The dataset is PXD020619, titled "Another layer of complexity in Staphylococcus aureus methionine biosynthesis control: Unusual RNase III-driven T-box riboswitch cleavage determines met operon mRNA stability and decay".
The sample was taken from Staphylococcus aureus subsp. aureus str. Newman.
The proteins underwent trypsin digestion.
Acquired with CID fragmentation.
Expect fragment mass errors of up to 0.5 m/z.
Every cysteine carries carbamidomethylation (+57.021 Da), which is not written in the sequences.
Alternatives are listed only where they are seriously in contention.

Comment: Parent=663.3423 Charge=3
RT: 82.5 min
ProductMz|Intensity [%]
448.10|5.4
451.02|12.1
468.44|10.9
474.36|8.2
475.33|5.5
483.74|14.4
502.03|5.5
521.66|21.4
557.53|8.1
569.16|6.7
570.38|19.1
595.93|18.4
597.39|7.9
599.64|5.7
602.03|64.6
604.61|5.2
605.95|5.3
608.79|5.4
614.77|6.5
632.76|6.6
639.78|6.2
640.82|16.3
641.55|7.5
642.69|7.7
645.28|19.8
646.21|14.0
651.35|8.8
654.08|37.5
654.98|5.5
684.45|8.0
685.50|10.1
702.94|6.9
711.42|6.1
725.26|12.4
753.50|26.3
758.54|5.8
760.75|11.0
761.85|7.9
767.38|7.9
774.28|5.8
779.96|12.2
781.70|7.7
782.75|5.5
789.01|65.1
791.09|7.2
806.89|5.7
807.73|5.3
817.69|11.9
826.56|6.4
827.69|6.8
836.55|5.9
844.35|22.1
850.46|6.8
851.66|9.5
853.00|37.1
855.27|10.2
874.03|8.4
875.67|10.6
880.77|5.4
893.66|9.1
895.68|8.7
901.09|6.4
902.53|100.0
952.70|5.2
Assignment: AIVQATTHYQDYELIGR[Label:13C(6)15N(4)]
Conf.: near certain
Modified residues: a heavy SILAC label on R17
Chemical formula: C82[13C]6H136N20[15N]4O28
Precursor mass error: +0.6 ppm
Explained intensity: 36%
Backbone bonds with an ion: 9 of 16
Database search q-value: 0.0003
Source protein: Pyridoxal 5'-phosphate synthase subunit PdxS (pdxS, A6QEH1)
Species: Staphylococcus aureus
Order taken from the database: A1-V3, H8-Q10, Y12-E13, G16-R17
Ion assignments: 902.53 (y15²⁺ or b16²⁺); 789.01 (y13²⁺); 853.00 (y14²⁺); 753.50 (y12²⁺); 817.69 (b14²⁺); 760.75 (y6); 468.44 (y4); 875.67 (y7); 685.50 (b7); 893.66 (b16-H2O²⁺ or y15-H2O²⁺); 874.03 (b15²⁺); 557.53 (b10²⁺)